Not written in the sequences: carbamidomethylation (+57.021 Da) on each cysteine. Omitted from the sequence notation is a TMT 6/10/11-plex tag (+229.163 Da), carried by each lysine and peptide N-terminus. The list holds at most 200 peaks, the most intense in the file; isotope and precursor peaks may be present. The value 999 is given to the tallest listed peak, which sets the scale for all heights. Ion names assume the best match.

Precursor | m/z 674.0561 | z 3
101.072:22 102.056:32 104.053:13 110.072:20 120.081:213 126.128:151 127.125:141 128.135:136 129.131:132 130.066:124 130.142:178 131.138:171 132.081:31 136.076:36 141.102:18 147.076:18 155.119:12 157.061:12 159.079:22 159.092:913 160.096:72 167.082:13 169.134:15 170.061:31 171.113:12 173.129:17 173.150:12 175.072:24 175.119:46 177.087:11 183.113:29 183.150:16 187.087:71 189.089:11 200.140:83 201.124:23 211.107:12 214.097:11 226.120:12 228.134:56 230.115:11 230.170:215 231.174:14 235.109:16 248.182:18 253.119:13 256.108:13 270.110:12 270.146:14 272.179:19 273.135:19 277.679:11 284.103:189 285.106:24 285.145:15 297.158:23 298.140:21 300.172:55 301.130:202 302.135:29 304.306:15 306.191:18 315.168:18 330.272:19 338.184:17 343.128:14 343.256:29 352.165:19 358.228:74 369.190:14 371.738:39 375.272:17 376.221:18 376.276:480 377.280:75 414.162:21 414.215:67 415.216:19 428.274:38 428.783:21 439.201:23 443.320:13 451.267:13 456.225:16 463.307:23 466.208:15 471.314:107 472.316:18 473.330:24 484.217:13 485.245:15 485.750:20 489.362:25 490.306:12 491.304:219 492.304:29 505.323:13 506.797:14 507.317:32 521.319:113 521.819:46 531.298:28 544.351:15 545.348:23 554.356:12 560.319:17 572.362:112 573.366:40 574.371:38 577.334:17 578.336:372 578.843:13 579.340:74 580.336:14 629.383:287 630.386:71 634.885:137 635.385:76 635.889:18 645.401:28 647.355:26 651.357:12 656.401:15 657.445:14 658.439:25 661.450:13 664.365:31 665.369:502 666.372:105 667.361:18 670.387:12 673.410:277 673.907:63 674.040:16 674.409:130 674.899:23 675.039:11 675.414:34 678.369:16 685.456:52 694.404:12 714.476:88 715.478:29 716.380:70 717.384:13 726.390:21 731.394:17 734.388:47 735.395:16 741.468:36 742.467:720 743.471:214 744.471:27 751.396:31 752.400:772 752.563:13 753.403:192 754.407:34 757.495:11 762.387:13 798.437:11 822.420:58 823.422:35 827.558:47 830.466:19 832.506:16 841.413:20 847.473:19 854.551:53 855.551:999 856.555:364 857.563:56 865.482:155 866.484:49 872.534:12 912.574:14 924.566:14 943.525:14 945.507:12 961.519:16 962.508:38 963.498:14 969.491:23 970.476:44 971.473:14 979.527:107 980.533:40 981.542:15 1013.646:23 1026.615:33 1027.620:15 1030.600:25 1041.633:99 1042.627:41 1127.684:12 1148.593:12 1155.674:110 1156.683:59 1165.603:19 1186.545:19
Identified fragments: 855.551 is b6, 159.092 is immonium W, 752.400 is y5, 742.467 is b5, 665.369 is y4, 376.276 is y1, 578.336 is y3, 856.555 is b6 isotope, 629.383 is b4, 491.304 is y2, 230.170 is cleaved tag, 743.471 is b5 isotope, 301.130 is int. WN, 753.403 is y5 isotope, 130.142 is reporter, 131.138 is reporter, 865.482 is y6, 126.128 is reporter, 127.125 is reporter, 128.135 is reporter, 129.131 is reporter, 572.362 is b3, 1155.674 is b8, 471.314 is b2, 979.527 is y7, 666.372 is y4 isotope, 1041.633 is b7, 714.476 is a5, 200.140 is int. NL-CO, 377.280 is y1 isotope, 579.340 is y3 isotope, 358.228 is b1, 160.096 is immonium W isotope, 630.386 is b4 isotope, 414.215 is int. LWN, 1156.683 is b8 isotope, 228.134 is int. NL, 857.563 is b6 2nd isotope, 300.172 is int. LW, 866.484 is y6 isotope, 734.388 is y5-H2O, 827.558 is a6, 1042.627 is b7 isotope, 573.366 is b3 isotope, 980.533 is y7 isotope, 962.508 is y7-NH3, 754.407 is y5 2nd isotope, 302.135 is int. WN isotope, 492.304 is y2 isotope, 715.478 is a5 isotope, 183.113 is int. LS-H2O, 744.471 is b5 2nd isotope, 647.355 is y4-H2O, 175.072 is int. SS, 201.124 is int. LS, 297.158 is int. NLS-H2O, 101.072 is immonium Q, 273.135 is int. WN-CO, 415.216 is int. LWN isotope, 1165.603 is y8, 272.179 is int. LW-CO, 847.473 is y6-H2O, 147.076 is int. SS-CO, 315.168 is int. NLS, 472.316 is b2 isotope, 173.129 is int. LS-CO, 735.395 is y5-H2O isotope, 961.519 is y7-H2O, 981.542 is y7 2nd isotope, 231.174 is cleaved tag isotope, 443.320 is a2, 157.061 is int. SS-H2O, 1127.684 is a8, 554.356 is b3-H2O, 171.113 is int. GL
Top hit: QITGLLWNLSSSDK [0.99]
Elemental formula: C85[13C]8H152N20[15N]2O27
Monoisotopic mass: 2019.1406 Da
Protein: Isoform 2 of Plakophilin-2 (Pkp2, F1M7L9-2)
Protein positions: 415-428
Taxon: Rattus norvegicus
Observed mass: 2019.146 Da

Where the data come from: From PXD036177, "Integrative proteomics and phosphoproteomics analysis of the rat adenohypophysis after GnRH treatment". The sample was prepared from Rattus norvegicus. Conditions of this sample: material: adenohypophysis; multiplexed conditions: negative control and GnRH (gonadorelin) treated. Digested with trypsin. Acquisition: HCD on Q Exactive HF.